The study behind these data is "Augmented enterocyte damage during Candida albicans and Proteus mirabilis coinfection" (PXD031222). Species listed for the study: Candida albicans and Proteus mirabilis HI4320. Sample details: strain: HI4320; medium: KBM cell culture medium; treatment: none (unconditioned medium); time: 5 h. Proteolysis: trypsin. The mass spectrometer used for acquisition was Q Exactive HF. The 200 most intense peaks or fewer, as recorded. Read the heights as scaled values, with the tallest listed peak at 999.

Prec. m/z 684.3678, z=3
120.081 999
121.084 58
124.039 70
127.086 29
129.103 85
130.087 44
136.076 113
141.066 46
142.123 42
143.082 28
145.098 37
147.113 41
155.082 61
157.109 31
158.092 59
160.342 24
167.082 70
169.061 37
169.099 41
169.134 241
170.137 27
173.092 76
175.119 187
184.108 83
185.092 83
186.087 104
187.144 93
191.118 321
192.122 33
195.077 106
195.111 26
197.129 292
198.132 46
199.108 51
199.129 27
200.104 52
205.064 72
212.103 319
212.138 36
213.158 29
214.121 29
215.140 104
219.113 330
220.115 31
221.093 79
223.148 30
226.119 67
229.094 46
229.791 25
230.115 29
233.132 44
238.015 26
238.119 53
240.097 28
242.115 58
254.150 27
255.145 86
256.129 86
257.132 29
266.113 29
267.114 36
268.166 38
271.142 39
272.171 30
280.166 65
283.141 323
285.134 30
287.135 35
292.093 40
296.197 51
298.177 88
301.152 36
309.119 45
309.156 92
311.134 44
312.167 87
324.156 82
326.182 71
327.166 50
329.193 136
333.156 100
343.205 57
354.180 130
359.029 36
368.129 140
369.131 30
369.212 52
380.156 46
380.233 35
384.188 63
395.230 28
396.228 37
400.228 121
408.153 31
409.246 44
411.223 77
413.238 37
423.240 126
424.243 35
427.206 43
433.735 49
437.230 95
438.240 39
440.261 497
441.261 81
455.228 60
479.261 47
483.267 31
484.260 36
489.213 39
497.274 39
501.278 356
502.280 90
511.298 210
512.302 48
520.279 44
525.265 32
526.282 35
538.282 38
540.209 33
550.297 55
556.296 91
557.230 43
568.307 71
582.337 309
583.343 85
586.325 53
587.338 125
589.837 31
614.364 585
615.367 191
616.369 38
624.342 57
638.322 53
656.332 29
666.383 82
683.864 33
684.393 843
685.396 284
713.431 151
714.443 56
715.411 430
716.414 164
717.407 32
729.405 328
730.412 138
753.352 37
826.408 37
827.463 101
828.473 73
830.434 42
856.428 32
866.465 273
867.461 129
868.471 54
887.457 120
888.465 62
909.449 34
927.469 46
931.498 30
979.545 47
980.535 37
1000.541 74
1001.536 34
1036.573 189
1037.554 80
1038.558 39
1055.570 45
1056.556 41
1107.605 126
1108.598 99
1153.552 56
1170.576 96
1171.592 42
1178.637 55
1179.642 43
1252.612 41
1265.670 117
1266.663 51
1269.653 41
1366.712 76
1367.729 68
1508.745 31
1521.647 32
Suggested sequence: LTTAAGAPVVDNNNVITAGPR
P(correct): 99%
Alternative assignments: -
Elemental formula: C87H147N27O30
Backbone bonds with an ion: 13 of 20
Fragment annotation: 614.36 y6; 501.28 y5; 212.10 internal TAG-H2O; 197.13 b2-H2O; 615.37 y6 M+1; 175.12 y1; 713.43 y7; 329.19 y3; 400.23 y4; 215.14 b2; 827.46 y8; 1170.58 y11; 187.14 a2; 502.28 y5 M+1; 298.18 b3-H2O; 312.17 y3-NH3; 255.15 y2-NH3; 1037.55 y10-H2O; 411.22 internal PVVD; 828.47 y8 M+1; 568.31 b7-H2O; 226.12 internal GAP; 158.09 y1-NH3; 1153.55 y11-NH3; 586.33 b7; 369.21 b4-H2O; 200.10 internal AAG; 296.20 internal PVV; 327.17 internal TAGP; 198.13 b2-H2O M+1; 1055.57 y10; 1252.61 y12-NH3; 1269.65 y12; 1038.56 y10-H2O M+1; 271.14 internal AAGA; 497.27 b6-H2O; 268.17 internal APV; 616.37 y6 M+2; 301.15 internal TAAG; 525.27 internal PVVDN; 157.11 y1-H2O; 483.27 y5-H2O; 272.17 y2; 230.12 internal TAG